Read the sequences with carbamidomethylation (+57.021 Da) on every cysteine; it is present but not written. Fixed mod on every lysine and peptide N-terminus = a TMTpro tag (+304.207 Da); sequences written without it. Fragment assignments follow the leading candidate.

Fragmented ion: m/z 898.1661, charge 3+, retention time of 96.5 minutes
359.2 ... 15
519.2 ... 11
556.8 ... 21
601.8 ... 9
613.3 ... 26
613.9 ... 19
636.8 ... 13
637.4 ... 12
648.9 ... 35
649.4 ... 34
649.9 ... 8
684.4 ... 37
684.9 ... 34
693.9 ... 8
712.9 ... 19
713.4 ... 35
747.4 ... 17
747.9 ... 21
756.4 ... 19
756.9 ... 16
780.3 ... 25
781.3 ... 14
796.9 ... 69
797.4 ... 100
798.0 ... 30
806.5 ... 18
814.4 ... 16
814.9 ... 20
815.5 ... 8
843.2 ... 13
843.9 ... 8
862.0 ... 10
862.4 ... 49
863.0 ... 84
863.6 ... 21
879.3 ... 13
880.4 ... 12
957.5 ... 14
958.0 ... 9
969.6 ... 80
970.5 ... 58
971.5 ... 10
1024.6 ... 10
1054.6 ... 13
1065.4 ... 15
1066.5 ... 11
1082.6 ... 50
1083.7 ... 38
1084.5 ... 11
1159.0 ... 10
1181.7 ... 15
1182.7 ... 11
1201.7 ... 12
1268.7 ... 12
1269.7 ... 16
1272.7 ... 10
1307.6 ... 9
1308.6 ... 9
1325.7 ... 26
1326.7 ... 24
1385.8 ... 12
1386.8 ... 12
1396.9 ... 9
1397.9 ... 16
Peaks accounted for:
- 969.6: y9
- 1082.6: y10
- 1181.7: y11
- 1268.7: y12
- 1325.7: y13
- 1396.9: y14
- 1159.0: y22^2
- 556.8: b7^2
- 613.3: b8^2
- 648.9: b9^2
- 684.4: b10^2
- 712.9: b11^2
- 756.4: b12^2
- 862.4: b14^2
- 747.4: b12-18^2
- 796.9: b13-18^2
- 970.5: y9+i
- 1083.7: y10+i
- 1182.7: y11+i
- 1326.7: y13+i
Putative IDs:
1. ALVEHEELAAGSVLPLLADDAVR, probability 90%
Modified residues: only the fixed ones; Intensity explained: 43%; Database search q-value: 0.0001; Order taken from the database: L2-E7, P15-R23

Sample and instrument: Sampled organism(s): Streptomyces formicae. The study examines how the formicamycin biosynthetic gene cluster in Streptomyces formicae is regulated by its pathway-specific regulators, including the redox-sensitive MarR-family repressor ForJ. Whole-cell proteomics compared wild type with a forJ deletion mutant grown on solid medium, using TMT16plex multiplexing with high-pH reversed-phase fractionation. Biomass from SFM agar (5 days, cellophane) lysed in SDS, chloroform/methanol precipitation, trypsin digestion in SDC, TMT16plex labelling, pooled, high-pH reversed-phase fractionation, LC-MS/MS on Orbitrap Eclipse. The sample: material: whole-cell biomass; medium: SFM agar; time: 5 days growth. enzyme=trypsin. Fragment spectra were generated by CID and measured on Orbitrap Eclipse. Expect fragment mass errors of up to 0.5 m/z.